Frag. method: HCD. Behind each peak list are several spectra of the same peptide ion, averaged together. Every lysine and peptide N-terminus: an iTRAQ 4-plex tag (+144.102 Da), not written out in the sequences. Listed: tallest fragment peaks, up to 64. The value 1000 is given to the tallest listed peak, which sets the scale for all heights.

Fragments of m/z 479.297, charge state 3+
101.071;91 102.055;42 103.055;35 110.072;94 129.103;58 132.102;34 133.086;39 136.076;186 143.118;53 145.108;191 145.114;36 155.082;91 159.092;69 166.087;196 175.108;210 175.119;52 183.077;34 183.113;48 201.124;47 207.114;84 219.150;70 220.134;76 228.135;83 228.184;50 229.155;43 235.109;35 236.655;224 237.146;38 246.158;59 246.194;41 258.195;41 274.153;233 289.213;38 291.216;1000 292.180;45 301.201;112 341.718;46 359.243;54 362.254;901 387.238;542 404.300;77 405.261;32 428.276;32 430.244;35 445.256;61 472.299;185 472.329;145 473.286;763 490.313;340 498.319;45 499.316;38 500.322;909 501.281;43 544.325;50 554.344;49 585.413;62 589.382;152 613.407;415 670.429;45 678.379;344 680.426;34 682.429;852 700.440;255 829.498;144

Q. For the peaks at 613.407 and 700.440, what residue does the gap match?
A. It works out to 87.033, which fits serine (S) (residue mass 87.032).

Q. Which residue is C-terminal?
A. Lysine, K.

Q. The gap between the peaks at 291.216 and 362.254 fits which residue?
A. Between the peaks lies a gap of 71.038, matching alanine (A), for which the residue mass is 71.037.

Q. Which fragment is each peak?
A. {"imm(Q)": 101.07, "imm(E)": 102.06, "cleaved tag": 145.11, "int(LS-H2O)": 183.11, "int(LS)": 201.12, "int(SF-CO)": 207.11, "int(VQ)": 228.14, "int(SF)": 235.11, "y3-NH3++": 237.15, "a1": 246.16, "b1": 274.15, "y1": 291.22, "a2": 359.24, "y2": 362.25, "b2": 387.24, "y3-H2O": 472.30, "a3": 472.33, "y3": 490.31, "b3": 500.32, "a4": 585.41, "y4": 589.38, "b4": 613.41, "b5-H2O": 682.43, "b5": 700.44, "b6-H2O": 829.50}

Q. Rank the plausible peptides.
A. ELLLSFVQAK (confidence 99%)